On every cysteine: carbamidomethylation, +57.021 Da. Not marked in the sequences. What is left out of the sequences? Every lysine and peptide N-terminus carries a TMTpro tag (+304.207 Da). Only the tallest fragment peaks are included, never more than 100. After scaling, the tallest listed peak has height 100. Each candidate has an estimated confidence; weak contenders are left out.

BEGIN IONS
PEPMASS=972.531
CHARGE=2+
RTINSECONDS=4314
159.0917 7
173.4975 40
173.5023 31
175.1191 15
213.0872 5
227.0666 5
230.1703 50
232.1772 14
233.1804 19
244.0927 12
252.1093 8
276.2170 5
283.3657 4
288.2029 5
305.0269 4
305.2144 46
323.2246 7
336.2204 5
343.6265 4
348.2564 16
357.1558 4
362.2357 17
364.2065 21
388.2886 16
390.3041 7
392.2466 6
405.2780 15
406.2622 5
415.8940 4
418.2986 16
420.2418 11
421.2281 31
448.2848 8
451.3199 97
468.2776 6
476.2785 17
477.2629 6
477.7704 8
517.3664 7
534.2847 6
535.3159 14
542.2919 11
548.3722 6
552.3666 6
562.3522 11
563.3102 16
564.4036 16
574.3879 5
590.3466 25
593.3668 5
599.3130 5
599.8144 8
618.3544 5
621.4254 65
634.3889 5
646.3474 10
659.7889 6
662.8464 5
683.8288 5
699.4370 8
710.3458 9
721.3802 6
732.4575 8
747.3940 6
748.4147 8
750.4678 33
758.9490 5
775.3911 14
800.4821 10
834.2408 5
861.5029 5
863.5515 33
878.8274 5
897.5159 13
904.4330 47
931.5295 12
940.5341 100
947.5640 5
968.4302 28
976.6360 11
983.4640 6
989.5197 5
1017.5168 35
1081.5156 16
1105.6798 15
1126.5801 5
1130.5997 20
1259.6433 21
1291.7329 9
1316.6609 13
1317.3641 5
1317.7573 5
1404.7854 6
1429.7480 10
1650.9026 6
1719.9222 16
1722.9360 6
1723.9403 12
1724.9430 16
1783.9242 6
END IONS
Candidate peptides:
1. GNSM(ox)EEILEGLK (prob. 0.99)
Chemical formula: C71[13C]14H144N16[15N]4O28S | Monoisotopic mass: 1943.0531 Da | Backbone bonds with an ion: 11 of 11 | Order not shown by the fragments: none
Peak labels:
| m/z | ion |
|---|---|
| 305.2144 | intact tag |
| 362.2357 | b1+ |
| 448.2848 | a2+ |
| 451.3199 | y1+ |
| 476.2785 | b2+ |
| 535.3159 | a3+ |
| 563.3102 | b3+ |
| 564.4036 | y2+ |
| 621.4254 | y3+ |
| 646.3474 | b4-CH4SO+ |
| 710.3458 | b4+ |
| 732.4575 | y4-H2O+ |
| 750.4678 | y4+ |
| 775.3911 | b5-CH4SO+ |
| 863.5515 | y5+ |
| 904.4330 | b6-CH4SO+ |
| 940.5341 | precursor-CH4SO++ |
| 968.4302 | b6+ |
| 976.6360 | y6+ |
| 1017.5168 | b7-CH4SO+ |
| 1081.5156 | b7+ |
| 1105.6798 | y7+ |
| 1130.5997 | b8-CH4SO+ |
| 1259.6433 | b9-CH4SO+ |
| 1316.6609 | b10-CH4SO+ |
| 1317.7573 | y9-CH4SO+ |
| 1404.7854 | y10-CH4SO+ |
| 1429.7480 | b11-CH4SO+ |

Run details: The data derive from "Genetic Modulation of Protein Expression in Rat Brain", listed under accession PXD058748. Sample from Rattus norvegicus. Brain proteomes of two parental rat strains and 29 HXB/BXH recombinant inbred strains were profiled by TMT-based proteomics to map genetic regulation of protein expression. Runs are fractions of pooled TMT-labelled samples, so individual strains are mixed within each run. Digestion of the proteins employed trypsin. Instrument = Orbitrap Fusion; fragmentation = HCD.